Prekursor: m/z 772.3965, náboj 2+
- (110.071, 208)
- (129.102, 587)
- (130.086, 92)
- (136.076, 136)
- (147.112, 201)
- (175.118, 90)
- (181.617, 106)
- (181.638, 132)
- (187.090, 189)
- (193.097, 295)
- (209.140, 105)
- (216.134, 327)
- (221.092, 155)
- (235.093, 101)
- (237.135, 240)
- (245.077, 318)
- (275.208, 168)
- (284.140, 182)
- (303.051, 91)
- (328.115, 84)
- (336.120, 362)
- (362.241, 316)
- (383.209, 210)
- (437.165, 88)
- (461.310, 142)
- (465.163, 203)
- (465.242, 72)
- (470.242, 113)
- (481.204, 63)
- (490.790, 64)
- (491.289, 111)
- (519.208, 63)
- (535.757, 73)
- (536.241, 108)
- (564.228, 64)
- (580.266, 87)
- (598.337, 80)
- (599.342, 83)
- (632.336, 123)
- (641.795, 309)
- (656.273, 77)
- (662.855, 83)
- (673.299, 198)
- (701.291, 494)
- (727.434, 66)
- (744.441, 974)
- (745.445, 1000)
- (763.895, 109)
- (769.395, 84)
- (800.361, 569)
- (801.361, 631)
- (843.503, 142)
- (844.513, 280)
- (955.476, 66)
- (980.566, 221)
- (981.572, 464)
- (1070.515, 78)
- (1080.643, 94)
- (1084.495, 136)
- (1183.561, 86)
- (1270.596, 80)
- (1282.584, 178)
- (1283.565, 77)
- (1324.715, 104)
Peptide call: GYDEVHVPWVSKK
Confidence: high
Next best: none
Molecular formula: C72H106N18O20
Theoretical neutral mass: 1542.7831 Da
Mass error: -3.0 ppm
Intensity explained: 49%
Cleavages seen: 10 of 12
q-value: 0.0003
Residues whose order the peaks leave open: G1-Y2, P8-W9
Ion assignments: y1 147.112, y2 275.208, y3 362.241, y4 461.310, y6 744.441, y7 843.503, y8 980.566, y8++ 490.790, b2 221.092, b3 336.120, b4 465.163, b5 564.228, b6 701.291, b7 800.361, y1-H2O 129.102, y1-NH3 130.086, a2 193.097, a4 437.165, a6 673.299, p-NH3++ 763.895, internal VPW 383.209, internal PWVS 470.242, internal DEVH 481.204, internal PWVSK 598.337, immonium H 110.071, immonium Y 136.076

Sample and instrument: Sample from Arabidopsis thaliana. Sample details: genotype: DCS3 overexpression (HA tag); treatment: immunoprecipitation bait DCS3 (HA tag). Enzymatic digestion was performed using trypsin. Spectra from Orbitrap Fusion, fragmentation method HCD.